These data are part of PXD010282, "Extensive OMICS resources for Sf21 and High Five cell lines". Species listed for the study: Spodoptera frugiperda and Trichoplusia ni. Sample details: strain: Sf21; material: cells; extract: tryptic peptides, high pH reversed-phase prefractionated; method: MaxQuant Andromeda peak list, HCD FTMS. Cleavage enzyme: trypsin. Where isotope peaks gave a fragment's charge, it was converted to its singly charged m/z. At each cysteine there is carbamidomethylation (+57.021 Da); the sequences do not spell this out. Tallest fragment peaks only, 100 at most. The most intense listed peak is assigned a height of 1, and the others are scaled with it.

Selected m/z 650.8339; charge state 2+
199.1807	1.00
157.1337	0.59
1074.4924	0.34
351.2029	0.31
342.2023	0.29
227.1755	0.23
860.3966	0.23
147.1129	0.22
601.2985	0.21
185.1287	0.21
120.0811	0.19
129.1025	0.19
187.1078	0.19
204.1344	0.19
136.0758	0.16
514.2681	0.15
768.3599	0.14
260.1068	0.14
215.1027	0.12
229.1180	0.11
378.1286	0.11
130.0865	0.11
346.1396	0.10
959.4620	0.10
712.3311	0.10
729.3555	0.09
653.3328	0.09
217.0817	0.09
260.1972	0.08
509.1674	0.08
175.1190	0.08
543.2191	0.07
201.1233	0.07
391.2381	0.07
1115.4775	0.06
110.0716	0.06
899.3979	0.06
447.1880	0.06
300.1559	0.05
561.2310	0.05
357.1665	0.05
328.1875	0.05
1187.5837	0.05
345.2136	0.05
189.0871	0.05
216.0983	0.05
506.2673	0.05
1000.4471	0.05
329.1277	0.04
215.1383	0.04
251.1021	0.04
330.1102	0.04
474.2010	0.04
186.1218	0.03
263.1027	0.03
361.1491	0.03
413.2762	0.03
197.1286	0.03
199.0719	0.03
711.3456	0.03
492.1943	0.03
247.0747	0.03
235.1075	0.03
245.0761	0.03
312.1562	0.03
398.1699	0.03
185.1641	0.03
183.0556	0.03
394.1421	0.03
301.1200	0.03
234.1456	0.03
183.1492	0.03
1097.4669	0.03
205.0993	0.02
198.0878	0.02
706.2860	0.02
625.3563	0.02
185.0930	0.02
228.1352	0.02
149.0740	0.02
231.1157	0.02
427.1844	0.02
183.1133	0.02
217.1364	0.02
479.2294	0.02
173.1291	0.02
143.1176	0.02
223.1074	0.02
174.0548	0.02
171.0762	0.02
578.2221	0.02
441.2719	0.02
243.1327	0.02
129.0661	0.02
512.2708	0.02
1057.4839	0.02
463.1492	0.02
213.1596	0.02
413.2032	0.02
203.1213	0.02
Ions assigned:
y1+ +K	147.11
y2+ +G	204.13
y3+ +F	351.20
y4+ +Y	514.27
y5+ +S	601.30
y6+ +Q	729.36
y7+ +M	860.40
y8+ +V	959.46
y9+ +D	1074.49
y10+ +I	1187.58
b2+ +II	227.18
b3+ +D	342.20
b4+ +V	441.27
y1-H2O+	129.10
y1-NH3+	130.09
y2-H2O+	186.12
y2-NH3+	187.11
y6-H2O+	711.35
y6-NH3+	712.33
a2+	199.18
a4+	413.28
int(QS-H2O)	198.09
int(ID-CO)	201.12
int(VM-CO)	203.12
int(FG)	205.10
int(DV)	215.10
int(QS)	216.10
int(SY-CO)	223.11
int(ID)	229.12
int(VM)	231.12
int(SY)	251.10
int(MQ)	260.11
int(IDV)	328.19
int(SYF)	398.17
int(DVMQ)	474.20
imm(F)	120.08
imm(Y)	136.08
Match: IIDVMQSYFGK (0.99)
Modified residues: none
Molecular formula: C60H93N13O17S
Precursor error: -0.0 ppm
Bond coverage: 10 of 10
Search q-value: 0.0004
Stretches of unproven order: none